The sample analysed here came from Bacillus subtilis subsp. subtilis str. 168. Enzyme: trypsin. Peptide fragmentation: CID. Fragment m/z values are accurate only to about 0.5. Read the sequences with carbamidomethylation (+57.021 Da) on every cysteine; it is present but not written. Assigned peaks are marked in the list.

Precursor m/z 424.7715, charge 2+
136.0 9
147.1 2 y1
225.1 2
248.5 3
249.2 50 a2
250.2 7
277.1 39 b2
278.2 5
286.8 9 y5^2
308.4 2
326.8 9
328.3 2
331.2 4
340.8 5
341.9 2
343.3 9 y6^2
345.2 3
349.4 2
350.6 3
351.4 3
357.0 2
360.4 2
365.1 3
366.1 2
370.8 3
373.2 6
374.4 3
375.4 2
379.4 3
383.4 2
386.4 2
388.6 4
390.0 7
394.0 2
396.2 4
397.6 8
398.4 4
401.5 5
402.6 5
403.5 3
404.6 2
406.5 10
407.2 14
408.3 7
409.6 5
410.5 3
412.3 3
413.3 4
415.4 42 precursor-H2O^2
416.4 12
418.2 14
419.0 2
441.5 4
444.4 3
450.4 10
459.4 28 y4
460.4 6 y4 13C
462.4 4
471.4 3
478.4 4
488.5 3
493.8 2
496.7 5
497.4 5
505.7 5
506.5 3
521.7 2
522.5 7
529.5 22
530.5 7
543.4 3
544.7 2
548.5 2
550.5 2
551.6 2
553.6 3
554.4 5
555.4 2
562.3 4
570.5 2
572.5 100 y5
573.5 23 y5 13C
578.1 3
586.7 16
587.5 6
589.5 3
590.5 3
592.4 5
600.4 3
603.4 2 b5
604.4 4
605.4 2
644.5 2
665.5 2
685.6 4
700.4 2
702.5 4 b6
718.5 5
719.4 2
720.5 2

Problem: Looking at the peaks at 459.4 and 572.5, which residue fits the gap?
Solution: Difference 113.1, in line with leucine or isoleucine (L/I) (residue mass 113.1).

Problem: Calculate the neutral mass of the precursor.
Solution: (m/z − 1.00728) × 2 = 847.528 Da.

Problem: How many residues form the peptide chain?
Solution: Number of residues: 7.

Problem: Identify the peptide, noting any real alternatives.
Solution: YLIGRVK
Certainty: very strong

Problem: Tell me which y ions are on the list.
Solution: y1, y4, y5 and y6.

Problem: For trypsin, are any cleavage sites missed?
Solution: missed=1; after R5.

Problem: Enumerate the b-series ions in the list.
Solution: b2, b5 and b6.